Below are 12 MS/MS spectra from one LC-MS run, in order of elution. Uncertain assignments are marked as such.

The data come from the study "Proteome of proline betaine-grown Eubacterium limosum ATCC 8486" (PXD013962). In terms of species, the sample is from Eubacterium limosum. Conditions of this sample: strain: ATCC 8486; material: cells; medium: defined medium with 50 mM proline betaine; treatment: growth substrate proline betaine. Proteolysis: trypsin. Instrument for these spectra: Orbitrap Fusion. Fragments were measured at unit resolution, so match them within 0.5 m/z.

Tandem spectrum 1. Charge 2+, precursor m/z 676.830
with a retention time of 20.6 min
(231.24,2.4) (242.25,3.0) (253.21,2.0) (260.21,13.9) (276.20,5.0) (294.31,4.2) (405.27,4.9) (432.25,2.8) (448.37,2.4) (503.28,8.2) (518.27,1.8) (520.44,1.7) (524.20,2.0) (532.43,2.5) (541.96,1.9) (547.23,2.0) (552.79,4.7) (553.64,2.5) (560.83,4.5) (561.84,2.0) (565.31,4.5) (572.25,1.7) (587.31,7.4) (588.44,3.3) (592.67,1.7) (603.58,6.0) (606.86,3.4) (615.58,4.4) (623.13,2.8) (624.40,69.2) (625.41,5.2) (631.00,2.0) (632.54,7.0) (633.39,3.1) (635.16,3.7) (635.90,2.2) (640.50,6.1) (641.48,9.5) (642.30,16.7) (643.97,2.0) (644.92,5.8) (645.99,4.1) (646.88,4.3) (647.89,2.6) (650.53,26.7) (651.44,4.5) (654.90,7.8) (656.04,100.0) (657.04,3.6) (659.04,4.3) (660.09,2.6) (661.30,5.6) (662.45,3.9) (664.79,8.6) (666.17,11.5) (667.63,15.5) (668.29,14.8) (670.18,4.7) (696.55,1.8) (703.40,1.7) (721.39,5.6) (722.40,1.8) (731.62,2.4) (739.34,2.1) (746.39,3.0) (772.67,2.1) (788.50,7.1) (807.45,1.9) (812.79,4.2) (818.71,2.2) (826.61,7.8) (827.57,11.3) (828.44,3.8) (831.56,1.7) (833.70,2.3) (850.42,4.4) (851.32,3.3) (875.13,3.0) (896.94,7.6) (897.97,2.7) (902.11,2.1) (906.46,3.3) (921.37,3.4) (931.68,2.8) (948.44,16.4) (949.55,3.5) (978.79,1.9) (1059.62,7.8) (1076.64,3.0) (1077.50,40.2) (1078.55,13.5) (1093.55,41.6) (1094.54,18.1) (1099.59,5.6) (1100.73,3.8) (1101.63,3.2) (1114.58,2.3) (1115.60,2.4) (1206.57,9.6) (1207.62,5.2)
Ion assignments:
* 260.21 = y2 +IK
* 432.25 = y4 +GD
* 503.28 = y5 +A
* 788.50 = y8 +GVE
* 948.44 = y9 +C[+57.0215]
* 1077.50 = y10 +E
* 276.20 = b2 +FK
* 405.27 = b3 +E
* 565.31 = b4 +C[+57.0215]
* 721.39 = b6 +GV
* 850.42 = b7 +E
* 921.37 = b8 +A
* 1093.55 = b10 +GD
* 1206.57 = b11 +I
* 242.25 = y2-H2O
* 547.23 = b4-H2O
* 667.63 = prec-H2O^2
* 722.40 = b6 isotope
* 949.55 = y9 isotope
* 1078.55 = y10 isotope
* 1094.54 = b10 isotope
* 1207.62 = b11 isotope
Peptide call: FKEC[+57.0215]GVEAGDIK
Conf.: 99%
Calculated monoisotopic mass: 1351.6442 Da
Cleavages seen: 8 of 11
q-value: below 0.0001

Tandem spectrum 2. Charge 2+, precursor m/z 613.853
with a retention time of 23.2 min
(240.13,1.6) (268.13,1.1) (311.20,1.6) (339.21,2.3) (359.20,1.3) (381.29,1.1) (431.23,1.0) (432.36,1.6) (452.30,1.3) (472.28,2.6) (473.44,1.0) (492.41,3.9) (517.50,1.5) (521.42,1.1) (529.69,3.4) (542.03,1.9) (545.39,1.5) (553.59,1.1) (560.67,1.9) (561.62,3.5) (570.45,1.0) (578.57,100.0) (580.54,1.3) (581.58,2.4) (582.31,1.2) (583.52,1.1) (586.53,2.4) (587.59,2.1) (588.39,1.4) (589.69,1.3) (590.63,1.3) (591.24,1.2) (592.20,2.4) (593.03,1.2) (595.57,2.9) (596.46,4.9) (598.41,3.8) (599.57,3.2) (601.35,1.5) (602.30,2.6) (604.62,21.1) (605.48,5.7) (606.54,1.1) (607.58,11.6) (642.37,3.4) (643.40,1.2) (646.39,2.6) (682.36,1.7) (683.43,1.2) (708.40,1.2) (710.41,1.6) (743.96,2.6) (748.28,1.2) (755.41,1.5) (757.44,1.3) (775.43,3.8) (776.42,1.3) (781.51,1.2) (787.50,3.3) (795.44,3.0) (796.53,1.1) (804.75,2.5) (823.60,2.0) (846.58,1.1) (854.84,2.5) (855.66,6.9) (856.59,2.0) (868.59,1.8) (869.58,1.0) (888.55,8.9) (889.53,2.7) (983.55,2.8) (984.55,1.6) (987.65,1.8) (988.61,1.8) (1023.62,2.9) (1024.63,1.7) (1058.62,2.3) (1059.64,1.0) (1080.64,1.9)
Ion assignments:
* 646.39 = y5
* 775.43 = y6 +E
* 888.55 = y7 +L
* 1058.62 = y9 +AV
* 578.57 = y10^2 +P
* 339.21 = b4
* 795.44 = a8
* 604.62 = prec-H2O^2
* 776.42 = y6 isotope
* 889.53 = y7 isotope
* 1059.64 = y9 isotope
Peptide call: APAVLEEIKEK
Conf.: 99%
Calculated monoisotopic mass: 1225.6918 Da
Cleavages seen: 5 of 10
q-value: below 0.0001

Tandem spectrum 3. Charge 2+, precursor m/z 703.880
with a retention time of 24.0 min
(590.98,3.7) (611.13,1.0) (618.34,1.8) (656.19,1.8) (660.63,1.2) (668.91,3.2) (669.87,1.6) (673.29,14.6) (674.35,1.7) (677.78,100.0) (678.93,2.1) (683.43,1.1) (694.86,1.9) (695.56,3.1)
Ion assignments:
* 590.98 = y10^2
Peptide call: LINATDKDEFLK
Conf.: 60%
Runners-up: other (40%)

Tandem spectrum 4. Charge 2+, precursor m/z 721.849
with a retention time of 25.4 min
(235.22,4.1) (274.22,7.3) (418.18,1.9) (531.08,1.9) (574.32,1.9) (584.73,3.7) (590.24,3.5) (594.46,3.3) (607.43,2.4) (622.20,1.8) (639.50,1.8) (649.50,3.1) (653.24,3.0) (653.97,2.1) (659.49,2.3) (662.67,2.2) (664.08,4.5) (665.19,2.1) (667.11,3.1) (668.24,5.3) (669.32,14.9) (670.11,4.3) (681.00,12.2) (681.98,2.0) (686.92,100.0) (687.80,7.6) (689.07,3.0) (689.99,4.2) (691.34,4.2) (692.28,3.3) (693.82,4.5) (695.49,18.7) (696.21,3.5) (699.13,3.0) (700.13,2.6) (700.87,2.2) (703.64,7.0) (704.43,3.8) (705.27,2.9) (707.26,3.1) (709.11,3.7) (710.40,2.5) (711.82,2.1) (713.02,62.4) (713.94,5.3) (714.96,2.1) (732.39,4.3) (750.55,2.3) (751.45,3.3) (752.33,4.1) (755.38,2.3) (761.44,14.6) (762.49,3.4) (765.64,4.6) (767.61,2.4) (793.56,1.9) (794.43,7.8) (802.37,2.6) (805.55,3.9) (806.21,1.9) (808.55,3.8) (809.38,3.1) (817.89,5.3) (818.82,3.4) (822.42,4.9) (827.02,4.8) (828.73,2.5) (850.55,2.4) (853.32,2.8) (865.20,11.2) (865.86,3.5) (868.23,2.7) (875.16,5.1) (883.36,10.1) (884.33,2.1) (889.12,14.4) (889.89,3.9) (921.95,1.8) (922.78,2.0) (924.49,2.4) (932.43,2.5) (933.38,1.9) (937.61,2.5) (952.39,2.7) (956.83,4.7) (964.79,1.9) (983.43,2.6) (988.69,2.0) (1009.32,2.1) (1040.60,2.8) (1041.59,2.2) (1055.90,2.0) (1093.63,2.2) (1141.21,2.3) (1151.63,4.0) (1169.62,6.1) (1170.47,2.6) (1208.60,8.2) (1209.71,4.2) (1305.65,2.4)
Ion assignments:
* 274.22 = y2 +VR
* 752.33 = y6
* 865.20 = y7 +L
* 1093.63 = y9 +EV
* 1208.60 = y10 +D
* 1305.65 = y11 +P
* 235.22 = b2 +HP
* 691.34 = b6
* 1169.62 = b10
* 713.02 = prec-H2O^2
* 1170.47 = b10 isotope
* 1209.71 = y10 isotope
Peptide call: HPDEVLFTDDVR
Conf.: 99%
Calculated monoisotopic mass: 1441.6838 Da
Cleavages seen: 6 of 11
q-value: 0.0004

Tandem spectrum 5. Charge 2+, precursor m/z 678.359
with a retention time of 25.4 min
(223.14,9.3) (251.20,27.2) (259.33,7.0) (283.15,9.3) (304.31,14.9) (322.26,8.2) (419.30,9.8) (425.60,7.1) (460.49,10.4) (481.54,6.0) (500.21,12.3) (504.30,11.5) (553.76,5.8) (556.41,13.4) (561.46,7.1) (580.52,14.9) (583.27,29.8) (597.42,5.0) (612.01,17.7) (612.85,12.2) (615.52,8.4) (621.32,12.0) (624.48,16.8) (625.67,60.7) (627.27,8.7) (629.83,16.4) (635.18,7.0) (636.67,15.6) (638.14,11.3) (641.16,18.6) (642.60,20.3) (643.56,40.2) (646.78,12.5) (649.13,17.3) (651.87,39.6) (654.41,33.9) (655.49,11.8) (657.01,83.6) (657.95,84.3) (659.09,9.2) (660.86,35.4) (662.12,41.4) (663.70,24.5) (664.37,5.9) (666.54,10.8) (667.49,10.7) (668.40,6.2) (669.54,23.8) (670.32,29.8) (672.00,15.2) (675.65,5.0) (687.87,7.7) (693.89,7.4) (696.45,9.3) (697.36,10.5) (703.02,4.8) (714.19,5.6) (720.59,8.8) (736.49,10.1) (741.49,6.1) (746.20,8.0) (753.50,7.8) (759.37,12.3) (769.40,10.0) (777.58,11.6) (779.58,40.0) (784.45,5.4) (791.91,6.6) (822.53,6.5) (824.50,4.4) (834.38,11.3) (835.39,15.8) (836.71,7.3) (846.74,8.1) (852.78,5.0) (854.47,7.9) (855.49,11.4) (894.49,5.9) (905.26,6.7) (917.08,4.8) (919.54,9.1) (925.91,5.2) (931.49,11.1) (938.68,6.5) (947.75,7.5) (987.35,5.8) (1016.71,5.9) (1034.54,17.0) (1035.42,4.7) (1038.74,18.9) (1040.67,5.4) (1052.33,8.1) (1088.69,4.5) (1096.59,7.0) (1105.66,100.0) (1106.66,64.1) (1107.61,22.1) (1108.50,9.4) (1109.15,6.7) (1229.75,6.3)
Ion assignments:
* 419.30 = y4
* 777.58 = y7 +NML
* 834.38 = y8 +G
* 947.75 = y9 +L
* 1034.54 = y10 +S
* 1105.66 = y11 +A
* 251.20 = b2 +HI
* 322.26 = b3 +A
* 824.50 = b8
* 1038.74 = b10 +LT
* 1016.71 = y10-H2O
* 1088.69 = y11-NH3
* 304.31 = b3-H2O
* 504.30 = b5-H2O
* 561.46 = b6-H2O
* 919.54 = b9-H2O
* 223.14 = a2
* 669.54 = prec-H2O^2
* 1035.42 = y10 isotope
* 1106.66 = y11 isotope
Peptide call: HIASLGNMLTGNK
Conf.: 99%
Calculated monoisotopic mass: 1354.7027 Da
Cleavages seen: 8 of 12
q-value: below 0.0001

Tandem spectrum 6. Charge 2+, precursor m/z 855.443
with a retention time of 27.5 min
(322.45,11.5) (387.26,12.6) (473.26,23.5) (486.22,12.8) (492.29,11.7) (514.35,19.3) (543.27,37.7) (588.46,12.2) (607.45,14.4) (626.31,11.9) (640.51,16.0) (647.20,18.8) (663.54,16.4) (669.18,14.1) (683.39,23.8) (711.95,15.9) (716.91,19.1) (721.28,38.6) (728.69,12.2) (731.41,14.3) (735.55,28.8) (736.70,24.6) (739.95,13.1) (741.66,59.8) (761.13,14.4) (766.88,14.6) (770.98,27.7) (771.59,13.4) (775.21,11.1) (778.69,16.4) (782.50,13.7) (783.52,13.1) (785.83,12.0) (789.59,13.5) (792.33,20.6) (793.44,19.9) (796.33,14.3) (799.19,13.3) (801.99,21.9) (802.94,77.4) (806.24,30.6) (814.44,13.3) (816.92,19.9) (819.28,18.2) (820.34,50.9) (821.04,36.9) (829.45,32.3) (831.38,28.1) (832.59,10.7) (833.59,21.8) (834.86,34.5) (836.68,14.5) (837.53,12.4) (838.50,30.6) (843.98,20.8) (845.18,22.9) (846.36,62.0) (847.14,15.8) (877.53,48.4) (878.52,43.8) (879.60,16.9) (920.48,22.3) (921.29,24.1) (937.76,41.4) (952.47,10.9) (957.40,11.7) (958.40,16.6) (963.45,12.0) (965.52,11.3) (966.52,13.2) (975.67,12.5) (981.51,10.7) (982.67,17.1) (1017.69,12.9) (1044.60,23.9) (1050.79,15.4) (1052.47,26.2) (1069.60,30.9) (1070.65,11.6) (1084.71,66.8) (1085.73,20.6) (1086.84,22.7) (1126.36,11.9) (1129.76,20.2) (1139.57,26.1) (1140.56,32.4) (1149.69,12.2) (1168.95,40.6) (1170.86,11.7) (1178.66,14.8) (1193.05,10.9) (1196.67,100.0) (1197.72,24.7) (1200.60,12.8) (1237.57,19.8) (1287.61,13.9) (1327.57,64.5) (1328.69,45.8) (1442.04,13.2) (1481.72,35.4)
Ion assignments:
* 473.26 = y4
* 588.46 = y5 +D
* 735.55 = y6 +F
* 937.76 = y8 +SD
* 1052.47 = y9 +D
* 1139.57 = y10 +S
* 1196.67 = y11 +G
* 1327.57 = y12 +M
* 721.28 = y13^2 +I
* 806.24 = y15^2 +AV
* 514.35 = b5
* 975.67 = b10
* 1237.57 = b12 +FD
* 1178.66 = y11-H2O
* 640.51 = b7-H2O
* 846.36 = prec-H2O^2
* 1197.72 = y11 isotope
* 1328.69 = y12 isotope
Peptide call: VAVIMGSDSDFDVVKK
Conf.: 99%
Calculated monoisotopic mass: 1708.8706 Da
Cleavages seen: 10 of 15
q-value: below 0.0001
From protein: N5-carboxyaminoimidazole ribonucleotide mutase (purE, A0A0U3EGU2)
Position in protein: 4-19

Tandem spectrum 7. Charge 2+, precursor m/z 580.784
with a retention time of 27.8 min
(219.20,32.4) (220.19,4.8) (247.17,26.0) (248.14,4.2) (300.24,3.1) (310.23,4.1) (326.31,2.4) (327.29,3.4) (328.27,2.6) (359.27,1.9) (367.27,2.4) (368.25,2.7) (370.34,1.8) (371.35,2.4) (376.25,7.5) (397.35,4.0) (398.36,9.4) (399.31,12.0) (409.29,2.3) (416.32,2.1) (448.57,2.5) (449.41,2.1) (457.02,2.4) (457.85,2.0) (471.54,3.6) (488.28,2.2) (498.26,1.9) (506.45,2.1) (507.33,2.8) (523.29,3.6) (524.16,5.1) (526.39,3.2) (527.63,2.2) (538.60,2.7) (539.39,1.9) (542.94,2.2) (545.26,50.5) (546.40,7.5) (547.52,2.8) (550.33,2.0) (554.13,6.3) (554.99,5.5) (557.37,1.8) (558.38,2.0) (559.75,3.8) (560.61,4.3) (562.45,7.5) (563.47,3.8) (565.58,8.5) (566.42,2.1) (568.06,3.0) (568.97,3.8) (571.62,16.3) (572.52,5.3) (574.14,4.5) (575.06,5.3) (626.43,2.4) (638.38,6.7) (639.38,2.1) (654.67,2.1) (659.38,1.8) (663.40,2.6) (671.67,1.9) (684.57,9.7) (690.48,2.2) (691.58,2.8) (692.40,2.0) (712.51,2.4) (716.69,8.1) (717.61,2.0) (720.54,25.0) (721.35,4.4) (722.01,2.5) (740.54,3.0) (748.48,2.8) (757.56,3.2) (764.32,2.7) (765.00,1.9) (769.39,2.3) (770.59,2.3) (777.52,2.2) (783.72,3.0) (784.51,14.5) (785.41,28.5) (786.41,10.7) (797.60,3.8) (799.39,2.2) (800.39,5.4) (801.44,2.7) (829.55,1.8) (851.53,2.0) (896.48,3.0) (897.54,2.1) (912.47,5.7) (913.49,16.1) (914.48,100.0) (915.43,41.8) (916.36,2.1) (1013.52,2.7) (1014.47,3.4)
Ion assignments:
* 310.23 = y2 +YK
* 409.29 = y3 +V
* 638.38 = y5 +ND
* 785.41 = y6 +F
* 914.48 = y7 +E
* 1013.52 = y8 +V
* 247.17 = b2 +FV
* 376.25 = b3 +E
* 523.29 = b4 +F
* 851.53 = b7 +NDV
* 1014.47 = b8 +Y
* 896.48 = y7-H2O
* 219.20 = a2
* 571.62 = prec-H2O^2
* 639.38 = y5 isotope
* 786.41 = y6 isotope
* 915.43 = y7 isotope
Peptide call: FVEFNDVYK
Conf.: 99%
Calculated monoisotopic mass: 1159.5550 Da
Cleavages seen: 7 of 8
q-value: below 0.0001

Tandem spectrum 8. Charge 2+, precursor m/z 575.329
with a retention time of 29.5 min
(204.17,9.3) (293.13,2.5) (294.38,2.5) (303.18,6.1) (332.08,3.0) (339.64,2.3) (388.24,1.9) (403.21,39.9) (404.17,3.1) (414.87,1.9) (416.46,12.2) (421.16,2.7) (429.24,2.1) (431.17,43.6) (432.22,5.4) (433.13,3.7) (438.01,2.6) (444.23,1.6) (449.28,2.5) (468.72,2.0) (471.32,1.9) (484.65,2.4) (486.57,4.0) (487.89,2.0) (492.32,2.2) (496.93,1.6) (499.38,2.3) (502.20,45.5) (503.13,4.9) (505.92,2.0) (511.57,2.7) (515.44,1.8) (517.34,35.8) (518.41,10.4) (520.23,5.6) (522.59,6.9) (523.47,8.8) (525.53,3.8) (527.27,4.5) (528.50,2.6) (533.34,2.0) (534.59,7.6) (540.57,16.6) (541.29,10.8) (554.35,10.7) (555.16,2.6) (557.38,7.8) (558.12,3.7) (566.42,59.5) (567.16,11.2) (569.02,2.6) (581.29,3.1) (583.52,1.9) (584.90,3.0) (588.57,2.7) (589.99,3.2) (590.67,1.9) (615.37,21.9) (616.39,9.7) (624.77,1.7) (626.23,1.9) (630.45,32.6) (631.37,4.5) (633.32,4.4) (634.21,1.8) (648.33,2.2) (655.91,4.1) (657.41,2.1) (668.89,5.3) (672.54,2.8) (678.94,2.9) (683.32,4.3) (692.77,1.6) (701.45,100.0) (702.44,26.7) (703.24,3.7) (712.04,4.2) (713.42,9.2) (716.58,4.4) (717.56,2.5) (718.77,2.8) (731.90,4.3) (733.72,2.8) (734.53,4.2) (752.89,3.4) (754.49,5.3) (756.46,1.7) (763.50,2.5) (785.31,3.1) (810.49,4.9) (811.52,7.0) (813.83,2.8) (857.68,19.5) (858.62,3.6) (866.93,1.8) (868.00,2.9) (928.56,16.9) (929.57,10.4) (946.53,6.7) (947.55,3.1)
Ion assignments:
* 204.17 = y2 +GK
* 303.18 = y3 +V
* 416.46 = y4 +L
* 517.34 = y5 +T
* 630.45 = y6 +L
* 701.45 = y7 +A
* 857.68 = y9 +GV
* 293.13 = b2 +EY
* 449.28 = b4 +GV
* 520.23 = b5 +A
* 633.32 = b6 +L
* 734.53 = b7 +T
* 946.53 = b9 +LV
* 499.38 = y5-H2O
* 332.08 = b3-H2O
* 431.17 = b4-H2O
* 615.37 = b6-H2O
* 928.56 = b9-H2O
* 566.42 = prec-H2O^2
* 567.16 = prec-NH3^2
* 518.41 = y5 isotope
* 616.39 = b6-H2O isotope
* 631.37 = y6 isotope
* 634.21 = b6 isotope
* 702.44 = y7 isotope
* 858.62 = y9 isotope
* 929.57 = b9-H2O isotope
* 947.55 = b9 isotope
Peptide call: EYGVALTLVGK
Conf.: 99%
Calculated monoisotopic mass: 1148.6441 Da
Cleavages seen: 7 of 10
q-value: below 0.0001
From protein: Phosphate acyltransferase (plsX, A0ABT5UUI9)
Position in protein: 27-37

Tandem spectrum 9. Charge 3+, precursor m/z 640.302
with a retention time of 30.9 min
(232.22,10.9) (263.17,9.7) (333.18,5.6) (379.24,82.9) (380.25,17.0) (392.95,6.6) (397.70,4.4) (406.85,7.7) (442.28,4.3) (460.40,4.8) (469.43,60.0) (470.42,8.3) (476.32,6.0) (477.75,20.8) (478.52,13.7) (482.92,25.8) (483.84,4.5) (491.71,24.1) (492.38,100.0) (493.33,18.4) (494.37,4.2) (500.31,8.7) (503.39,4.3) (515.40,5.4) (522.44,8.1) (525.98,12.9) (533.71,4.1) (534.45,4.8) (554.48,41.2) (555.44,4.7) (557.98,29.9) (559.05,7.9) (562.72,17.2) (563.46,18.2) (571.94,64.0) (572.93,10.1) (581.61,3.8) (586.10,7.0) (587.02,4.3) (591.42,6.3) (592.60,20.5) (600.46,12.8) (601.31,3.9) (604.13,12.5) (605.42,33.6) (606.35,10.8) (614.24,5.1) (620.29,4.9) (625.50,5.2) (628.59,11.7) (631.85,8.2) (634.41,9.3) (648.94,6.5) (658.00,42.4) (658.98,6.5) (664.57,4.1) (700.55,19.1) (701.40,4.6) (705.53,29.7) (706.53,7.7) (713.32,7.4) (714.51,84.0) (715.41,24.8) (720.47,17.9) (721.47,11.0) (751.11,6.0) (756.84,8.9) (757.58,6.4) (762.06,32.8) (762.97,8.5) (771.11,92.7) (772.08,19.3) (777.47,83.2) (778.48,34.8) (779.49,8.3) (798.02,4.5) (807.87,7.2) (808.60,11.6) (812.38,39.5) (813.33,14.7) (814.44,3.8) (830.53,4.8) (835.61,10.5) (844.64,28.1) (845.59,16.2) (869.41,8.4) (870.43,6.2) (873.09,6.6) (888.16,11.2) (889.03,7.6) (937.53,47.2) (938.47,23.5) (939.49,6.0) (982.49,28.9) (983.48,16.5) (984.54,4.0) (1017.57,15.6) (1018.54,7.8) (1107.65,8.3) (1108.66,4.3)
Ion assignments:
* 232.22 = y2 +GR
* 379.24 = y3 +F
* 492.38 = y4 +L
* 605.42 = y5 +L
* 720.47 = y6 +D
* 777.47 = y7 +G
* 937.53 = y8 +C[+57.0215]
* 469.43 = y8^2
* 525.98 = y9^2 +L
* 1107.65 = y10 +G
* 554.48 = y10^2
* 604.13 = y11^2 +V
* 807.87 = y15^2
* 888.16 = y16^2 +C[+57.0215]
* 592.60 = y16^3
* 614.24 = b6
* 713.32 = b7 +V
* 812.38 = b8 +V
* 869.41 = b9 +G
* 982.49 = b10 +L
* 491.71 = b10^2
* 571.94 = b11^2 +C[+57.0215]
* 600.46 = b12^2 +G
* 658.00 = b13^2 +D
* 714.51 = b14^2 +L
* 771.11 = b15^2 +L
* 844.64 = b16^2 +F
* 873.09 = b17^2 +G
* 482.92 = b10-H2O^2
* 705.53 = b14-H2O^2
* 762.06 = b15-H2O^2
* 835.61 = b16-H2O^2
* 634.41 = prec-H2O^3
* 380.25 = y3 isotope
* 493.33 = y4 isotope
* 606.35 = y5 isotope
* 778.48 = y7 isotope
* 813.33 = b8 isotope
* 938.47 = y8 isotope
* 983.48 = b10 isotope
* 1108.66 = y10 isotope
Peptide call: GSC[+57.0215]DGHVVGLC[+57.0215]GDLLFGR
Conf.: 99%
Calculated monoisotopic mass: 1917.8826 Da
Cleavages seen: 14 of 17
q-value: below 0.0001
From protein: Aspartate carbamoyltransferase (pyrB, A0AAC9W2I9)
Position in protein: 149-166

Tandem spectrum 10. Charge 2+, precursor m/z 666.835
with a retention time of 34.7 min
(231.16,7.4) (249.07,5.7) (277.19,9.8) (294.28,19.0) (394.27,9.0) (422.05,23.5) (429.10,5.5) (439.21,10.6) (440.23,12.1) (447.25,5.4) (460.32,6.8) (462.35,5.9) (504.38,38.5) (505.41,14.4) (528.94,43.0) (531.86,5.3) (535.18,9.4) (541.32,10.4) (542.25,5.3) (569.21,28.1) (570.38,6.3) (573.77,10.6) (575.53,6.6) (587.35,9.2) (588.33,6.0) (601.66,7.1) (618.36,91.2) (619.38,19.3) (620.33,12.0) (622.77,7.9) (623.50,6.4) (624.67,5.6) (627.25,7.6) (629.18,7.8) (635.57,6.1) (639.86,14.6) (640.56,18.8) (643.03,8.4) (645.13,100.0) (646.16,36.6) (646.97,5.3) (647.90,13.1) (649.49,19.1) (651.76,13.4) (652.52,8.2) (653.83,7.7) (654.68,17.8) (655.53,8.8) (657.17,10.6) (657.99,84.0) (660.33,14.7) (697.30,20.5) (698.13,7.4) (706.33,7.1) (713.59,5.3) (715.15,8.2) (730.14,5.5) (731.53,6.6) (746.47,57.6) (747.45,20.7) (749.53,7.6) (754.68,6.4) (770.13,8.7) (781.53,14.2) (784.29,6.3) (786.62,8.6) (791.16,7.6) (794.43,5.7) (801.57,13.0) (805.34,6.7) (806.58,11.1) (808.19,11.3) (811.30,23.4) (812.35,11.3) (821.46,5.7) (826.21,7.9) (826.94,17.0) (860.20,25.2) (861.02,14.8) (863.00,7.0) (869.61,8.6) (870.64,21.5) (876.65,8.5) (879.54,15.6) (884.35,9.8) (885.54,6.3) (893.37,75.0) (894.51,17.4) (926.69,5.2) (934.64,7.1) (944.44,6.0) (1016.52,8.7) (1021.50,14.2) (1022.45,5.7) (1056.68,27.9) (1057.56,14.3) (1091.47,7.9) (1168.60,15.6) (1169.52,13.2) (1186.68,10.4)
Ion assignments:
* 294.28 = y2 +FK
* 504.38 = y4 +PL
* 618.36 = y5 +N
* 746.47 = y6 +Q
* 893.37 = y7 +F
* 447.25 = y7^2
* 1056.68 = y8 +Y
* 528.94 = y8^2
* 277.19 = b2 +EF
* 440.23 = b3 +Y
* 587.35 = b4 +F
* 569.21 = b4-H2O
* 697.30 = b5-H2O
* 811.30 = b6-H2O
* 1021.50 = b8-H2O
* 1168.60 = b9-H2O
* 1186.68 = b9 or y9-NH3
* 657.99 = prec-H2O^2
* 505.41 = y4 isotope
* 570.38 = b4-H2O isotope
* 619.38 = y5 isotope
* 698.13 = b5-H2O isotope
* 747.45 = y6 isotope
* 894.51 = y7 isotope
* 1057.56 = y8 isotope
* 1169.52 = b9-H2O isotope
Peptide call: EFYFQNPLFK
Conf.: 99%
Calculated monoisotopic mass: 1331.6550 Da
Cleavages seen: 6 of 9
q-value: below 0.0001

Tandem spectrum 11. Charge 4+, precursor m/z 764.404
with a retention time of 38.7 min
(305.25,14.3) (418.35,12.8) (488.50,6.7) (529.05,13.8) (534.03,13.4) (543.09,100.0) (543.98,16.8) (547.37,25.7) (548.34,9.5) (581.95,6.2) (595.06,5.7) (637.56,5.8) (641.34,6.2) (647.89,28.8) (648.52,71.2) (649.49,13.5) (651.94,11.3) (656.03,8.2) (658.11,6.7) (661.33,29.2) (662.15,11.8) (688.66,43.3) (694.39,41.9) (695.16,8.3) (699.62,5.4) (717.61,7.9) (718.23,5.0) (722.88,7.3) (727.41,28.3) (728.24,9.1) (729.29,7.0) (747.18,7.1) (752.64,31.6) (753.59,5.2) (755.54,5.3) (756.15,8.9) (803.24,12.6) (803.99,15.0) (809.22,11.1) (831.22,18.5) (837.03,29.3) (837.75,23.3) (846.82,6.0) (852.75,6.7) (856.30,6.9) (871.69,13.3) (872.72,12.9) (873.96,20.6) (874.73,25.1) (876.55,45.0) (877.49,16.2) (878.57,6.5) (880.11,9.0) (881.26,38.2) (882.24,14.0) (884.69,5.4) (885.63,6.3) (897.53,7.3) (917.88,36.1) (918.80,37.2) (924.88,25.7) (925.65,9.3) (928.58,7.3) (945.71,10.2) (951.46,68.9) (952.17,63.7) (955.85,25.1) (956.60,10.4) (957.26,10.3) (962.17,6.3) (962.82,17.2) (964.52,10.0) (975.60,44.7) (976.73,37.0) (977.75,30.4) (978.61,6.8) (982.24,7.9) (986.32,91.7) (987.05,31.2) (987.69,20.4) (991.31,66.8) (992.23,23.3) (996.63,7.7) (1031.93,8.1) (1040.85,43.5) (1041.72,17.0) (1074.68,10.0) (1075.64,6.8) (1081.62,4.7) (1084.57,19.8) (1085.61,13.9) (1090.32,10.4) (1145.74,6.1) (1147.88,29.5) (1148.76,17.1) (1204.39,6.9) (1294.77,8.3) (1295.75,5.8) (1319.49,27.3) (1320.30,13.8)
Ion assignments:
* 305.25 = y3 +TGK
* 418.35 = y4 +L
* 547.37 = y5 +E
* 648.52 = y6 +T
* 876.55 = y8 +DL
* 975.60 = y9 +V
* 488.50 = y9^2
* 1074.68 = y10 +V
* 1145.74 = y11 +A
* 637.56 = y12^2 +Q
* 881.26 = y17^2
* 986.32 = y19^2 +PL
* 852.75 = y24^3
* 871.69 = b8
* 928.58 = b9 +G
* 1084.57 = b10 +R
* 543.09 = b10^2
* 1294.77 = b12 +PL
* 647.89 = b12^2
* 856.30 = b16^2
* 955.85 = b18^2 +AQ
* 991.31 = b19^2 +A
* 1040.85 = b20^2 +V
* 1090.32 = b21^2 +V
* 1147.88 = b22^2 +D
* 1204.39 = b23^2 +L
* 1319.49 = b25^2 +TE
* 982.24 = b19-H2O^2
* 548.34 = y5 isotope
* 649.49 = y6 isotope
* 877.49 = y8 isotope
* 1075.64 = y10 isotope
* 1085.61 = b10 isotope
* 1295.75 = b12 isotope
Peptide call: GLLSEEEIGRPLPFGDAQAVVDLTELTGK
Conf.: 99%
Calculated monoisotopic mass: 3053.5921 Da
Cleavages seen: 16 of 28
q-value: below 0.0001

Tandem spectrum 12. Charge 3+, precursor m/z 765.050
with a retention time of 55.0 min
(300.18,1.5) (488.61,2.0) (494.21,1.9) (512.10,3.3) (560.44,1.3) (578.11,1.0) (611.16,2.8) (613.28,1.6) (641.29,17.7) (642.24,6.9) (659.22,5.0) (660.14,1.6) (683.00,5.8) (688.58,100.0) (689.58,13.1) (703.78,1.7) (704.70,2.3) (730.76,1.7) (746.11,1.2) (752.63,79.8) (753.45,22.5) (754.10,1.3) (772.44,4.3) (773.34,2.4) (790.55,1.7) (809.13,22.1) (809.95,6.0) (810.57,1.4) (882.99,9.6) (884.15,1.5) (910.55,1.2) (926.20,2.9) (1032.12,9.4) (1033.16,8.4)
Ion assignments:
* 488.61 = y9^2
* 611.16 = y11^2 +FV
* 752.63 = y14^2 +PGQ
* 809.13 = y15^2 +I
* 926.20 = y17^2 +SF
* 1032.12 = y19^2 +PD
* 688.58 = y19^3
* 512.10 = b5-H2O
* 659.22 = b6-H2O
* 772.44 = b7-H2O
* 660.14 = b6-H2O isotope
* 773.34 = b7-H2O isotope
Peptide call: ETPDSFIPGQFVNPANPAVHR
Conf.: 90%
Calculated monoisotopic mass: 2292.1287 Da
Cleavages seen: 6 of 20
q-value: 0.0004